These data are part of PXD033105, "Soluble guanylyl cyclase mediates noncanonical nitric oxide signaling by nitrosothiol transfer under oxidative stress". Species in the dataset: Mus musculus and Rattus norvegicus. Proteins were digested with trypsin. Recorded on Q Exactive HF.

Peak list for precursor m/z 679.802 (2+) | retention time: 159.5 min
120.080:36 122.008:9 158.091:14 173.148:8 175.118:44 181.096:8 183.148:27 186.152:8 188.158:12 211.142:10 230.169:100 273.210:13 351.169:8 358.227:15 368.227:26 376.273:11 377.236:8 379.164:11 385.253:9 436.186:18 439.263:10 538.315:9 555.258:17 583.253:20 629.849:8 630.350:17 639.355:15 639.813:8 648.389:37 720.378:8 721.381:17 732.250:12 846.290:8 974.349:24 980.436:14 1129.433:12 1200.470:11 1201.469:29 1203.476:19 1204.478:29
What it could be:
* [+229.1629]-C[+45.9877]GFC[+45.9877]NQPIR, probability 0.99
Modified residues: a TMT 6/10/11-plex tag on the N-terminus, methylthio (MMTS) blocking on C1 and methylthio (MMTS) blocking on C4; Calculated monoisotopic mass: 1357.5966 Da; Cleavages seen: 7 of 8; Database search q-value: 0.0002; Neutral mass: 1357.589 Da
Peak labels: imm F at 120.080, y1-NH3 at 158.091, y1 at 175.118, whole tag at 230.169, a1 at 351.169, y3-NH3 at 368.227, b1 at 379.164, y3 at 385.253, b2 at 436.186, a3 at 555.258, b3 at 583.253, b4 at 732.250, b5 at 846.290, b6 at 974.349, y8 at 980.436